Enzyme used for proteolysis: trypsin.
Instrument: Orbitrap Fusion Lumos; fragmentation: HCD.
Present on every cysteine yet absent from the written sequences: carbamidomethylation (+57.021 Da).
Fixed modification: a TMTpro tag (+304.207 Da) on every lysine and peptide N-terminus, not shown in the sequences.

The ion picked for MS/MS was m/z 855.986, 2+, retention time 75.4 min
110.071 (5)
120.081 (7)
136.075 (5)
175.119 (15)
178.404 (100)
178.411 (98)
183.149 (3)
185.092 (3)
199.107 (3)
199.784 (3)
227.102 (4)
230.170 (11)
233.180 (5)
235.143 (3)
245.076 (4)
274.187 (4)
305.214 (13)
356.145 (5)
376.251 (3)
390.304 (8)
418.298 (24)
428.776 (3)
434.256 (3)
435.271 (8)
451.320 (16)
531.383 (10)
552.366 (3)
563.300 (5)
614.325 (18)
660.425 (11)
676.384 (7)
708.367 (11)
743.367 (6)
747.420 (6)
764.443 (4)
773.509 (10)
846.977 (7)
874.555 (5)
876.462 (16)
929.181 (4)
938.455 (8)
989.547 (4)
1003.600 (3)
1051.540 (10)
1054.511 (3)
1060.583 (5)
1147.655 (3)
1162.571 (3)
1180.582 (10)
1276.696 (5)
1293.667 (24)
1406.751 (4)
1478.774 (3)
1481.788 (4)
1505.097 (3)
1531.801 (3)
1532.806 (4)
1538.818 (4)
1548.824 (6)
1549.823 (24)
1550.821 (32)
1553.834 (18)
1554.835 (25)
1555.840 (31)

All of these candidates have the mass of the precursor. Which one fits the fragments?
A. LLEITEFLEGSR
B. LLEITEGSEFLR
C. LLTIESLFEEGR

Result: B, LLEITEGSEFLR.

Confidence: 99%
Matched peaks: b1+ 418.30, y11+ 1293.67, y1+ 175.12, tag ion 305.21, y6+ 708.37, b3+ 660.43, b4+ 773.51, y10+ 1180.58, b2+ 531.38, y9+ 1051.54, a1+ 390.30, y3+ 435.27, y8+ 938.46, imm(F) 120.08, parent-H2O++ 846.98, b9+ 1276.70, b5+ 874.56, b8+ 1147.66, b6+ 1003.60, y10-H2O+ 1162.57